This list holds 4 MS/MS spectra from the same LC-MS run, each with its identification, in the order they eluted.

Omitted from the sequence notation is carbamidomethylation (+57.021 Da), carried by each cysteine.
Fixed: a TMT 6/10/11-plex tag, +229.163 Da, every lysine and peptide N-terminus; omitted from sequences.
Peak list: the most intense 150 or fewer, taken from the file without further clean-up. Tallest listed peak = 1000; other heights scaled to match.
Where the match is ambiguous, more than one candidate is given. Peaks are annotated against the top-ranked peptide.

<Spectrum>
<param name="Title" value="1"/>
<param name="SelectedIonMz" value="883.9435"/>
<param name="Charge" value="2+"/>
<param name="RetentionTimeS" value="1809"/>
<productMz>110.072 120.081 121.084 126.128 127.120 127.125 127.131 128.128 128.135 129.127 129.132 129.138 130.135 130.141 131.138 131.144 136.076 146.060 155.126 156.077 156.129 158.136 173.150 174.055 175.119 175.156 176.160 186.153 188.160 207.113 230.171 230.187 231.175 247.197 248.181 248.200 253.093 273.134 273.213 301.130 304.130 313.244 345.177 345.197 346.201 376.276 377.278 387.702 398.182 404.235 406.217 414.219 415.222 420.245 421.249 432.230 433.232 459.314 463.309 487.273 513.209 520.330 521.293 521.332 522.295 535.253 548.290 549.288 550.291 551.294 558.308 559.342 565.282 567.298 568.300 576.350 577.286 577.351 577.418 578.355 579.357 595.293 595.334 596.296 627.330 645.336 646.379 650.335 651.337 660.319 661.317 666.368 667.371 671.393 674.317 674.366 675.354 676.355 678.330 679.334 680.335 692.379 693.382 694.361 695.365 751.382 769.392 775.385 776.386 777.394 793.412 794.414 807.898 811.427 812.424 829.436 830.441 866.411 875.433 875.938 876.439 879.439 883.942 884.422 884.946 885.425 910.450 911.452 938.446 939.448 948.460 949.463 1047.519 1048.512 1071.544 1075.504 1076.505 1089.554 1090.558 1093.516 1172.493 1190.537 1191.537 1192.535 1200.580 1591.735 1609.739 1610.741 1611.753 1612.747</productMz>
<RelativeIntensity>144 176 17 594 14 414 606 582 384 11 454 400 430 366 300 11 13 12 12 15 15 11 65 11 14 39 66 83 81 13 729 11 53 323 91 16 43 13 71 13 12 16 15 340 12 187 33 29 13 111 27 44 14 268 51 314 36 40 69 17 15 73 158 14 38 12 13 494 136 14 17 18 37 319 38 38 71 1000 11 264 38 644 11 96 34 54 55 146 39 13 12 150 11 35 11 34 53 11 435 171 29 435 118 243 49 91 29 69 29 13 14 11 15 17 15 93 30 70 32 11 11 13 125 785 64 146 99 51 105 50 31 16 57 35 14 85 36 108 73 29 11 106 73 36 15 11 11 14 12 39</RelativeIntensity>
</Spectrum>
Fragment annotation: 376.276 = y1 +K, 463.309 = y2 +S, 520.330 = y3 +G, 577.351 = y4 +G, 692.379 = y5 +D, 829.436 = y6 +H, 1089.554 = y8 +PY, 674.317 = y10++ +EE, 420.245 = b1 +W(kyn), 549.288 = b2 +E, 678.330 = b3 +E, 775.385 = b4 +P, 938.446 = b5 +Y, 1075.504 = b6 +H, 1190.537 = b7 +D, 559.342 = y4-H2O, 674.366 = y5-H2O, 675.354 = y5-NH3, 811.427 = y6-H2O, 406.217 = y6-H2O++, 1071.544 = y8-H2O, 1200.580 = y9-H2O, 660.319 = b3-H2O, 521.293 = a2, 650.335 = a3, 910.450 = a5, 875.433 = precursor-NH3++, 883.942 = precursor++, 253.093 = int(HD), 273.134 = int(YH-CO), 301.130 = int(YH), 398.182 = int(PYH), 513.209 = int(PYHD), 110.072 = immonium H, 136.076 = immonium Y, 230.171 = whole tag, 126.128 = reporter, 127.120 = reporter, 127.125 = reporter, 127.131 = reporter, 128.128 = reporter, 128.135 = reporter, 129.127 = reporter, 129.132 = reporter, 129.138 = reporter, 130.135 = reporter, 130.141 = reporter, 131.138 = reporter, 131.144 = reporter, 231.175 = whole tag 13C, 377.278 = y1 13C, 421.249 = b1 13C, 521.332 = y3 13C, 522.295 = a2 13C, 550.291 = b2 13C, 551.294 = b2 13C2, 578.355 = y4 13C, 579.357 = y4 13C2, 651.337 = a3 13C, 676.355 = y5-NH3 13C, 679.334 = b3 13C, 680.335 = b3 13C2, 693.382 = y5 13C, 776.386 = b4 13C, 777.394 = b4 13C2, 812.424 = y6-H2O 13C, 830.441 = y6 13C, 875.938 = precursor-NH3++ 13C, 876.439 = precursor-NH3++ 13C2, 911.452 = a5 13C, 939.448 = b5 13C, 1076.505 = b6 13C, 1090.558 = y8 13C, 1191.537 = b7 13C, 1192.535 = b7 13C2
Shortlist:
#1 W(kyn)EEPYHDGGSK (prob. 90%)

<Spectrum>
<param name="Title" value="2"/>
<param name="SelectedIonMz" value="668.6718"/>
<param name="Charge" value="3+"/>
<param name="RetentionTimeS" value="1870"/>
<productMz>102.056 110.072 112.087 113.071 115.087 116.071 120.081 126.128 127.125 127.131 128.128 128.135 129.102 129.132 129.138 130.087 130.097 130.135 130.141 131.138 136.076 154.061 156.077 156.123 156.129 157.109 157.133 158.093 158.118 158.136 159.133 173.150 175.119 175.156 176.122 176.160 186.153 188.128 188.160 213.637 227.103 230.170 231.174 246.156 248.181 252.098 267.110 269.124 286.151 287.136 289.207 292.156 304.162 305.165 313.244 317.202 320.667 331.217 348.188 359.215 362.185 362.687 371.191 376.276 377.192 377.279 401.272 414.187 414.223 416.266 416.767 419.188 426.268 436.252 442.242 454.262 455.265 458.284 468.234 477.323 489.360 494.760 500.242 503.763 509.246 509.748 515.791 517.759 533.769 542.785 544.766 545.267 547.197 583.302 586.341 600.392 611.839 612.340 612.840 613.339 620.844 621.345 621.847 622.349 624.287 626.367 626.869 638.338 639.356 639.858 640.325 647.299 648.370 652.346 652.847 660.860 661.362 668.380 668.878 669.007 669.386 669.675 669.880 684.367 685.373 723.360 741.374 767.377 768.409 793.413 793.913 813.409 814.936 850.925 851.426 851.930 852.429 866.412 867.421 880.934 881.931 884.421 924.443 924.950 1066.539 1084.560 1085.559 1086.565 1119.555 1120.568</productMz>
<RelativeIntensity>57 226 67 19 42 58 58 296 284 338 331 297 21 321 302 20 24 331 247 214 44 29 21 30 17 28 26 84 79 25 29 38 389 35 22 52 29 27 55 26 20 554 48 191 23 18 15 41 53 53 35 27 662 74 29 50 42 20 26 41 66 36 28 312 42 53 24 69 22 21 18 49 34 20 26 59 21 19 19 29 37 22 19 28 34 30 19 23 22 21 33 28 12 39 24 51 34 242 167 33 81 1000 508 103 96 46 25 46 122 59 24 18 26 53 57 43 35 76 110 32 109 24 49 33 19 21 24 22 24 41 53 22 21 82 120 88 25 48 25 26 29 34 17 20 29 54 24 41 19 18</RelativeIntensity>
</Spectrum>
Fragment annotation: 175.119 = y1 +R, 304.162 = y2 +E, 419.188 = y3 +D, 647.299 = y5 +LD, 317.202 = b1 +S, 454.262 = b2 +H, 583.302 = b3 +E, 292.156 = b3++, 640.325 = b4 +G, 320.667 = b4++, 741.374 = b5 +T, 371.191 = b5++, 509.246 = b7++ +FE, 544.766 = b8++ +A, 793.413 = b12++, 850.925 = b13++ +D, 157.109 = y1-H2O, 158.093 = y1-NH3, 286.151 = y2-H2O, 287.136 = y2-NH3, 436.252 = b2-H2O, 723.360 = b5-H2O, 362.185 = b5-H2O++, 500.242 = b7-H2O++, 289.207 = a1, 426.268 = a2, 102.056 = immonium E, 110.072 = immonium H, 112.087 = immonium R-NH3, 120.081 = immonium F, 230.170 = whole tag, 126.128 = reporter, 127.125 = reporter, 127.131 = reporter, 128.128 = reporter, 128.135 = reporter, 129.132 = reporter, 129.138 = reporter, 130.135 = reporter, 130.141 = reporter, 131.138 = reporter, 176.122 = y1 13C, 231.174 = whole tag 13C, 305.165 = y2 13C, 362.687 = b5-H2O++ 13C, 455.265 = b2 13C, 509.748 = b7++ 13C, 545.267 = b8++ 13C, 793.913 = b12++ 13C, 851.426 = b13++ 13C, 851.930 = b13++ 13C2, 852.429 = b13++ 13C3
Shortlist:
#1 SHEGTFEAIRLDDER (prob. 99%)

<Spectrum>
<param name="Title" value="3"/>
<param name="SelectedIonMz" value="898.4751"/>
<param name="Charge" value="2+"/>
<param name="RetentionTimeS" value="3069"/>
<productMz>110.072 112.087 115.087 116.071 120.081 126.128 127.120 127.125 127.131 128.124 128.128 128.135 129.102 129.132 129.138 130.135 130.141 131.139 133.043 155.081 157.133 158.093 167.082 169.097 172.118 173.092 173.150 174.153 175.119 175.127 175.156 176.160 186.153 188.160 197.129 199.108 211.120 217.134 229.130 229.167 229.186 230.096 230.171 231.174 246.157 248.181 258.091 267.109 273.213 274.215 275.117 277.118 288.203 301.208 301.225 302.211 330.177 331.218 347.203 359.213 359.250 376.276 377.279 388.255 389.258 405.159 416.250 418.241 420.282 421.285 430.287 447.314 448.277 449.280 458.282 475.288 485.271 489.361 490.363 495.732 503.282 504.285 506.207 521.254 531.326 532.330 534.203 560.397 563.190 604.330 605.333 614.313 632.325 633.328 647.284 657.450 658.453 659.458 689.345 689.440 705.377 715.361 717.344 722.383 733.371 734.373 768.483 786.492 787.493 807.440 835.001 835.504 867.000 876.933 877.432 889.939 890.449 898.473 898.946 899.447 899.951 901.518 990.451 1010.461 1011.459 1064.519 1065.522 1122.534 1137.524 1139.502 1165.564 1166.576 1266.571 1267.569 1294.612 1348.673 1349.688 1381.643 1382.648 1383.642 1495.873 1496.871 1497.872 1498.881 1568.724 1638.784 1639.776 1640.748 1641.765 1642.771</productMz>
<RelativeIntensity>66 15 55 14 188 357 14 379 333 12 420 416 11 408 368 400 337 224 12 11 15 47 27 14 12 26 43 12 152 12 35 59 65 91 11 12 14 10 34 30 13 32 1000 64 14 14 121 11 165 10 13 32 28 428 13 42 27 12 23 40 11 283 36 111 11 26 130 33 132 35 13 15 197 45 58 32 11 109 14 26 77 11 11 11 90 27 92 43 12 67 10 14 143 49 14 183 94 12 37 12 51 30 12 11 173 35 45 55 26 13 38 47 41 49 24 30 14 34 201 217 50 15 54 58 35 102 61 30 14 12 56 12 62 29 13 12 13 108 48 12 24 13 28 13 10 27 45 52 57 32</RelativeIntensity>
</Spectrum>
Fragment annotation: 376.276 = y1 +K, 489.361 = y2 +I, 560.397 = y3 +A, 657.450 = y4 +P, 786.492 = y5 +E, 901.518 = y6 +D, 1348.673 = y9 +PCW(kyn), 301.208 = b1 +A, 448.277 = b2 +F, 1010.461 = b6, 1139.502 = b7 +E, 359.250 = y1-NH3, 768.483 = y5-H2O, 273.213 = a1, 420.282 = a2, 898.473 = precursor++, 405.159 = int(FPC), 563.190 = int(PCW(kyn)D), 120.081 = immonium F, 133.043 = immonium C(cam), 230.171 = whole tag, 126.128 = reporter, 127.120 = reporter, 127.125 = reporter, 127.131 = reporter, 128.124 = reporter, 128.128 = reporter, 128.135 = reporter, 129.132 = reporter, 129.138 = reporter, 130.135 = reporter, 130.141 = reporter, 131.139 = reporter, 231.174 = whole tag 13C, 274.215 = a1 13C, 302.211 = b1 13C, 377.279 = y1 13C, 421.285 = a2 13C, 449.280 = b2 13C, 490.363 = y2 13C, 658.453 = y4 13C, 659.458 = y4 13C2, 787.493 = y5 13C, 1011.459 = b6 13C, 1349.688 = y9 13C
Shortlist:
#1 AFPCW(kyn)DEPAIK (prob. 90%)

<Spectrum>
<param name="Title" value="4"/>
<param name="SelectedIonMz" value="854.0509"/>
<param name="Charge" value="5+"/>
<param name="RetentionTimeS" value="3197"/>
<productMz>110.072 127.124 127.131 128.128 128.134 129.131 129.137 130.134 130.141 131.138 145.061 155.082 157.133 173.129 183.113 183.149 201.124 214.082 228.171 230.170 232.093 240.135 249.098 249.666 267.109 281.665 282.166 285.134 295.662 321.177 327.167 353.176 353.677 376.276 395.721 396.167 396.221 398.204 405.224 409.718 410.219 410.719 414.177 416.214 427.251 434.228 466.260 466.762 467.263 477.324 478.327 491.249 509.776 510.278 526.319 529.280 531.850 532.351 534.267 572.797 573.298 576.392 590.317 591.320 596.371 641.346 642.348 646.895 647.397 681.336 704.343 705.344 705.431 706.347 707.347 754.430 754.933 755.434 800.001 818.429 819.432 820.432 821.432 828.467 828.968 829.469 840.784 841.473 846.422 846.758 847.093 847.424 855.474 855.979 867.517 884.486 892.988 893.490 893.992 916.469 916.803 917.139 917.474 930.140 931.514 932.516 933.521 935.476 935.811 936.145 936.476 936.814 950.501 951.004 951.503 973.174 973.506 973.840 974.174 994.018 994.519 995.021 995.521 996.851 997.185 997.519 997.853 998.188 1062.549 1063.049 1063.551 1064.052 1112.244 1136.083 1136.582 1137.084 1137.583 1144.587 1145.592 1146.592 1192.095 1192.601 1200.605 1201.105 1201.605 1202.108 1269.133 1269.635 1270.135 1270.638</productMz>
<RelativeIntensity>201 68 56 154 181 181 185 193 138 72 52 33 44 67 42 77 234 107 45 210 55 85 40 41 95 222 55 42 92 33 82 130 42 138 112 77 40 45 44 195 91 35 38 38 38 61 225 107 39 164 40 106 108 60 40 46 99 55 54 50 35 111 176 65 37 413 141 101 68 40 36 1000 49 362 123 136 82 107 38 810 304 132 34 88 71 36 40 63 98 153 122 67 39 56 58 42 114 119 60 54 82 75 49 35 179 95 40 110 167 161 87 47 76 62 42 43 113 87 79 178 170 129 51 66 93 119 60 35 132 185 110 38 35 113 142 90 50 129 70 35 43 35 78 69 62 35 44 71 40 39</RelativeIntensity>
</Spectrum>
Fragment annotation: 376.276 = y1 +K, 477.324 = y2 +T, 576.392 = y3 +V, 705.431 = y4 +E, 531.850 = y5++ +K, 596.371 = y6++ +E, 646.895 = y7++ +T, 828.467 = y10++ +FSE, 892.988 = y11++ +E, 950.501 = y12++ +D, 994.018 = y13++ +S, 1062.549 = y14++ +H, 1136.083 = y15++ +F, 1200.605 = y16++ +E, 1269.133 = y17++ +H, 846.422 = y17+++, 916.469 = y19+++ +PI, 935.476 = y20+++ +G, 973.174 = y21+++ +L, 996.851 = y22+++ +A, 434.228 = b2 +GM(ox), 491.249 = b3 +G, 590.317 = b4 +V, 705.344 = b5 +D, 818.429 = b6 +I, 931.514 = b7 +I, 1192.095 = y16-NH3++, 416.214 = b2-H2O, 427.251 = b3-CH4SO, 526.319 = b4-CH4SO, 641.346 = b5-CH4SO, 754.430 = b6-CH4SO, 867.517 = b7-CH4SO, 1144.587 = b10-H2O, 145.061 = int(SG), 155.082 = int(GP), 173.129 = int(IS-CO), 183.113 = int(IS-H2O), 201.124 = int(IS), 214.082 = int(SGS-H2O), 232.093 = int(SGS), 249.098 = int(HE-H2O), 267.109 = int(HE), 285.134 = int(FH), 396.167 = int(HEF-H2O), 405.224 = int(GPIH), 414.177 = int(HEF), 110.072 = immonium H, 230.170 = whole tag, 127.124 = reporter, 127.131 = reporter, 128.128 = reporter, 128.134 = reporter, 129.131 = reporter, 129.137 = reporter, 130.134 = reporter, 130.141 = reporter, 131.138 = reporter, 478.327 = y2 13C, 532.351 = y5++ 13C, 591.320 = b4 13C, 642.348 = b5-CH4SO 13C, 647.397 = y7++ 13C, 706.347 = b5 13C, 707.347 = b5 13C2, 755.434 = b6-CH4SO 13C, 819.432 = b6 13C, 820.432 = b6 13C2, 821.432 = b6 13C3, 828.968 = y10++ 13C, 829.469 = y10++ 13C2, 846.758 = y17+++ 13C, 847.093 = y17+++ 13C2, 847.424 = y17+++ 13C3, 893.490 = y11++ 13C, 893.992 = y11++ 13C2, 916.803 = y19+++ 13C, 917.139 = y19+++ 13C2, 917.474 = y19+++ 13C3, 932.516 = b7 13C, 933.521 = b7 13C2, 935.811 = y20+++ 13C, 936.145 = y20+++ 13C2, 936.476 = y20+++ 13C3, 951.004 = y12++ 13C, 951.503 = y12++ 13C2, 973.506 = y21+++ 13C, 973.840 = y21+++ 13C2, 974.174 = y21+++ 13C3, 994.519 = y13++ 13C, 995.021 = y13++ 13C2, 995.521 = y13++ 13C3, 997.185 = y22+++ 13C, 997.519 = y22+++ 13C2, 997.853 = y22+++ 13C3, 1063.049 = y14++ 13C, 1063.551 = y14++ 13C2, 1064.052 = y14++ 13C3, 1136.582 = y15++ 13C, 1137.084 = y15++ 13C2, 1137.583 = y15++ 13C3, 1145.592 = b10-H2O 13C, 1146.592 = b10-H2O 13C2, 1192.601 = y16-NH3++ 13C, 1201.105 = y16++ 13C, 1201.605 = y16++ 13C2, 1202.108 = y16++ 13C3, 1269.635 = y17++ 13C, 1270.135 = y17++ 13C2, 1270.638 = y17++ 13C3
Shortlist:
#1 GM(ox)GVDIISGSLALGPIHEFHSDEFSETEKEVTK with an M+3 precursor (prob. 99%)

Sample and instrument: The sample originates from Mus musculus. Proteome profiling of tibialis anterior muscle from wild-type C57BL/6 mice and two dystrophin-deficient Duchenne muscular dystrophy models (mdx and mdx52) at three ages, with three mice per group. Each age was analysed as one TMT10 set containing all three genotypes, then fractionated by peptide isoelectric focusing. The sample: strain: C57BL/6 background; material: tibialis anterior muscle; health: mixed: healthy and Duchenne muscular dystrophy models; time: 16 weeks of age; multiplexed genotypes: wild type, mdx, mdx52 (3 mice each); fraction: IEF fraction 47. The proteins had been digested by trypsin. Fragmentation by HCD; spectra measured on Q Exactive.